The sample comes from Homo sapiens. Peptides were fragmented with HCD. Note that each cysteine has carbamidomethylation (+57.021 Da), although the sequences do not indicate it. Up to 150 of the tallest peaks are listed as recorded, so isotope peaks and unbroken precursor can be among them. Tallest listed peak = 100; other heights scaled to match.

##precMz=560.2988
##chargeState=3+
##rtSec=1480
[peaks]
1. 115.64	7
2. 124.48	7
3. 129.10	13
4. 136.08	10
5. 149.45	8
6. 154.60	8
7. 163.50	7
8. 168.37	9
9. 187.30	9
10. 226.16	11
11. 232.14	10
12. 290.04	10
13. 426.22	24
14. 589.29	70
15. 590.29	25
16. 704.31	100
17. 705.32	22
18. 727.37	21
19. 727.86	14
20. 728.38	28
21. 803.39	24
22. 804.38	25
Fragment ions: 136.08 immonium Y; 226.16 b2; 232.14 y2; 426.22 y4; 589.29 y5; 590.29 y5 iso1; 704.31 y6; 705.32 y6 iso1; 727.37 y13(2+); 803.39 y7
Potential peptides: {"KPPPVQQTVDYGHGR": "highly likely"}
Calculated monoisotopic mass: 1677.8587 Da
Mass error: +9.4 ppm
Share of listed intensity explained: 69%
Backbone bonds with an ion: 6 of 14
Source protein: YLP motif-containing protein 1 (YLPM1, P49750)
Protein's organism: Homo sapiens